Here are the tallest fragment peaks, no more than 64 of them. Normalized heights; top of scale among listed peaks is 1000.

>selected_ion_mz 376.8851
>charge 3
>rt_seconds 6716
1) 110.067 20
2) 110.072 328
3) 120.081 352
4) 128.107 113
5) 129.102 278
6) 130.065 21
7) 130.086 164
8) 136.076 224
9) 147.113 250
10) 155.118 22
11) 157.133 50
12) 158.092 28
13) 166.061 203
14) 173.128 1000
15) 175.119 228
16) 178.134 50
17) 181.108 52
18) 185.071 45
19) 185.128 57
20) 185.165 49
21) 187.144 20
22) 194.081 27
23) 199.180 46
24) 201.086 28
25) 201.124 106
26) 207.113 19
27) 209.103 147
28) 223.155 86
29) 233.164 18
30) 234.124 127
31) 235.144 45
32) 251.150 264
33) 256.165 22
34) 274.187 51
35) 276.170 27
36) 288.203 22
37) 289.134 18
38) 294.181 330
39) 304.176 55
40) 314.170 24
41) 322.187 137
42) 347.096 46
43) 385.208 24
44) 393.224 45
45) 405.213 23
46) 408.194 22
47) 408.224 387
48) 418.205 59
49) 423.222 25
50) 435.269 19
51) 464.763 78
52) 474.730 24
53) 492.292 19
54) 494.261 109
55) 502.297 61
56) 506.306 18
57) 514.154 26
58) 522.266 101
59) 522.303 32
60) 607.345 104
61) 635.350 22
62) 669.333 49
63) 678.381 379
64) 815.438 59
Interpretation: SIIHALAEFK (high, 99%)
Formula: C53H85N13O14; Calculated mass: 1127.6339 Da; Error: -0.4 ppm; Matched intensity: 73%; Backbone bonds with an ion: 8 of 9; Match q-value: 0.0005
Peak assignments:
173.128 a2+
408.224 y7++
678.381 y6+
120.081 immonium F
294.181 y2+
110.072 immonium H
129.102 y1-H2O+
251.150 internal IH
147.113 y1+
130.086 y1-NH3+
209.103 internal HA
322.187 internal IHA
494.261 y4+
201.124 b2+
607.345 y5+
223.155 internal IH-CO
464.763 y8++
815.438 y7+
185.128 internal AL
304.176 y5++
181.108 internal HA-CO
157.133 internal AL-CO
393.224 internal HALA
522.303 b5+
201.086 internal AE
276.170 y2-H2O+
423.222 y3+
314.170 internal LAE
385.208 internal ALAE
405.213 y3-H2O+
256.165 internal ALA
435.269 internal IIHA

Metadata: Recorded for this sample: organism: microbial mat metagenome (Epsilon- and Gammaproteobacteria); material: filamentous microbial biofilm; setting: shallow-water marine gas vent, about 3 m depth; extract: total protein, Laemmli buffer and urea, in-gel trypsin digest; method: label-free nanoLC-MS/MS, C18, Q Exactive HF, data-dependent acquisition. The enzyme used for digestion was trypsin.